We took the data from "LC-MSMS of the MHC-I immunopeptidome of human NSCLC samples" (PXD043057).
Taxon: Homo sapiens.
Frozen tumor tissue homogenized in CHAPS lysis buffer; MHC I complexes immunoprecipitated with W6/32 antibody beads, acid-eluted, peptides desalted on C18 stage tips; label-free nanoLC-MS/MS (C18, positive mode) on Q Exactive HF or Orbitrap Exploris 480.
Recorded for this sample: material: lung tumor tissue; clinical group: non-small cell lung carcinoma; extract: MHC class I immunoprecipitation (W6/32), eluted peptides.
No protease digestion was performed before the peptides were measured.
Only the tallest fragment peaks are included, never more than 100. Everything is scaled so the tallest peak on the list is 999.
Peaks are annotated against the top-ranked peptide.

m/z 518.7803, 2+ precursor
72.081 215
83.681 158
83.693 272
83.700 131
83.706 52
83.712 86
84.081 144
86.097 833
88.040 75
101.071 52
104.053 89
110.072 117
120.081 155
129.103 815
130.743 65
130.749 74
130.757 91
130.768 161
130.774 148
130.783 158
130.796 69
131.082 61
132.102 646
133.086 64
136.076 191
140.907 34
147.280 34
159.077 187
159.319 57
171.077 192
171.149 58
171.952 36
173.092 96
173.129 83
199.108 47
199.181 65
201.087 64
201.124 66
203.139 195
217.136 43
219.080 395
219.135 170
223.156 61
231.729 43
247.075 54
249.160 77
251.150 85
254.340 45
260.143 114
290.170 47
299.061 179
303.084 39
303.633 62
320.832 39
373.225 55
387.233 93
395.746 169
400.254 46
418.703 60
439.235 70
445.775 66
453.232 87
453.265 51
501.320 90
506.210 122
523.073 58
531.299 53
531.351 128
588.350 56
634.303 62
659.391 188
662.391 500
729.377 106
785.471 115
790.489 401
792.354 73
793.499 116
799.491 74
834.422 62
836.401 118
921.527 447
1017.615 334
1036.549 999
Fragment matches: 1036.549 is prec; 86.097 is L/I immonium; 132.102 is y1; 662.391 is y6; 921.527 is y8; 790.489 is y7; 219.080 is a2; 203.139 is y2; 395.746 is y7(2+); 84.081 is K-NH3 immonium; 531.351 is y5; 506.210 is b4; 729.377 is b6-H2O; 387.233 is y7-NH3(2+); 501.320 is internal KMKI; 104.053 is M immonium; 453.232 is b8(2+); 88.040 is a1; 834.422 is b7; 634.303 is b5; 373.225 is internal MKI; 247.075 is b2; 290.170 is y3; 400.254 is internal KISA
First choice: DMKMKISAL 0.99
Modifications: none; Molecular formula: C44H81N11O13S2; Calculated monoisotopic mass: 1035.5457 Da; Share of listed intensity explained: 47%; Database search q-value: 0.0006; From protein: Active breakpoint cluster region-related protein (ABR, Q12979); Location: 379-387; Precursor neutral mass: 1035.546 Da